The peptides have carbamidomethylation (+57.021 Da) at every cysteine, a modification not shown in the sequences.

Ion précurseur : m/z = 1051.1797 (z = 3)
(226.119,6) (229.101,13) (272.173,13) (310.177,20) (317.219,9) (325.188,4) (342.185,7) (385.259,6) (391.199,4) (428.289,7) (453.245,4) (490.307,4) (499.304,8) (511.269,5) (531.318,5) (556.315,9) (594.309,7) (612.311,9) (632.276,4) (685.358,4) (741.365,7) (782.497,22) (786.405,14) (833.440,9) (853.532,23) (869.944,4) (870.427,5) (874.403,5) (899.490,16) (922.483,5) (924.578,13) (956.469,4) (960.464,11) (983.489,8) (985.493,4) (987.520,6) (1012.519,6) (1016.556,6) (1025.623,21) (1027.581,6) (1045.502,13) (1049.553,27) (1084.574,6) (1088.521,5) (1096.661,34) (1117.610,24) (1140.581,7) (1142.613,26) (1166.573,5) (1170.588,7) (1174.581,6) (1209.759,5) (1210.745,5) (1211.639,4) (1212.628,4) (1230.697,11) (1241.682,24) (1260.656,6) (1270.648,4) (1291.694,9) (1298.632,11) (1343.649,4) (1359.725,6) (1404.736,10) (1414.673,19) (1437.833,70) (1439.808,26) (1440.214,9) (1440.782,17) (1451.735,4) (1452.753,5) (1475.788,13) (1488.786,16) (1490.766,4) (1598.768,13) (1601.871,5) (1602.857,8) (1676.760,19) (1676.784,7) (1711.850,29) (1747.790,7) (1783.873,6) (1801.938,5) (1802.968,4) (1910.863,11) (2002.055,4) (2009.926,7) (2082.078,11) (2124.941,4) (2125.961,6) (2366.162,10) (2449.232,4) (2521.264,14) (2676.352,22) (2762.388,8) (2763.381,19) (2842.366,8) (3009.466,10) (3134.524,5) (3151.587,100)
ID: AAMDSGVATRPIEDFDAYVDKLTEFVYK
Est. probability: 99%
Alternative assignments: -
Modified residues: none; Molecular formula: C142H215N33O46S; Precursor error: -1.5 ppm; Matched intensity: 31%; Measured neutral mass: 3150.517 Da
Peak assignments:
mz,ion
310.177,y2
556.315,y4
685.358,y5
786.405,y6
899.490,y7
1027.581,y8
1142.613,y9
1241.682,y10
1404.736,y11
1475.788,y12
1174.581,y19++
2449.232,y20
1260.656,y21++
2676.352,y23
2763.381,y24
3009.466,y26
632.276,b7
960.464,b10
1170.588,b12
1414.673,b14
1676.760,b16
1747.790,b17
874.403,b17++
1910.863,b18
2009.926,b19
2124.941,b20
2366.162,b22
1298.632,b24++
2842.366,b26
1045.502,precursor-NH3+++
2125.961,b20 iso1

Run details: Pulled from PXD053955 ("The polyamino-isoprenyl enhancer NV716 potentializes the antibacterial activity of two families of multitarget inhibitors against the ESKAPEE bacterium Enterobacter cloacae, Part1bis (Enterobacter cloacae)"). The sample was sourced from Enterobacter cloacae. Sample details: strain: ATCC 23355; material: cell lysate; extract: streptavidin enrichment of click-labelled proteins. Proteolysis was carried out with trypsin. Instrument used: Q Exactive Plus. The software merged each recognised isotope cluster into one peak at charge 1.